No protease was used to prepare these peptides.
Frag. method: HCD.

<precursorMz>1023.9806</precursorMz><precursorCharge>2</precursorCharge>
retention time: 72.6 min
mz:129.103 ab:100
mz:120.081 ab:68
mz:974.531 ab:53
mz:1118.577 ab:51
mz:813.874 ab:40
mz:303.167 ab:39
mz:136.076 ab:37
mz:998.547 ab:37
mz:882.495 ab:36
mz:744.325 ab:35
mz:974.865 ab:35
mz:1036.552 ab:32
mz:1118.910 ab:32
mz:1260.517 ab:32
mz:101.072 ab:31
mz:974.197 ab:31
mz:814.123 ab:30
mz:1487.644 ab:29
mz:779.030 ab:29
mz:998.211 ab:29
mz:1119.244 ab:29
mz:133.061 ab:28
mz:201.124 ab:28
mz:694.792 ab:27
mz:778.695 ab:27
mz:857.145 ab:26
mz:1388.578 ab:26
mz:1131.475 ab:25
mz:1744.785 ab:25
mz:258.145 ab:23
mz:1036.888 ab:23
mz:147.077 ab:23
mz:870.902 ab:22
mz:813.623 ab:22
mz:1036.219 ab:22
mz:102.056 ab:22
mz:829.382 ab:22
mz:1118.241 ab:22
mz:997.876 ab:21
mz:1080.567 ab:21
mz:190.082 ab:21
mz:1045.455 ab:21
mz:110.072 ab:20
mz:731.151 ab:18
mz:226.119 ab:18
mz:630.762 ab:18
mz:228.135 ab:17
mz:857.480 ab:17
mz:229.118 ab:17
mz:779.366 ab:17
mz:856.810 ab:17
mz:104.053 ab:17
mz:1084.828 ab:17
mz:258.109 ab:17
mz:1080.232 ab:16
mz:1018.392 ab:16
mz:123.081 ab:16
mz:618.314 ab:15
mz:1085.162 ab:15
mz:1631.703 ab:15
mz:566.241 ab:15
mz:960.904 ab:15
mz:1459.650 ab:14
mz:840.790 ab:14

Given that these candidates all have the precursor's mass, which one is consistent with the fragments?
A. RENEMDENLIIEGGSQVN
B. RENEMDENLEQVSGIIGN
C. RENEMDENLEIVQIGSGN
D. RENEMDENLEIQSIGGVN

Selected: B, RENEMDENLEQVSGIIGN. Matching the b and y ions to the spectrum gives 4 for A, 14 for B, 7 for C and 6 for D.

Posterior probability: 99%
Fragment annotation:
y3: 303.17
b12(2+): 744.33
b10: 1260.52
imm(Q): 101.07
b12: 1487.64
y1: 133.06
b11(2+): 694.79
b11: 1388.58
b9: 1131.48
b15: 1744.79
int(SGI): 258.15
imm(E): 102.06
y2: 190.08
b10(2+): 630.76
imm(M): 104.05
b8: 1018.39
b14: 1631.70
b9(2+): 566.24
a12: 1459.65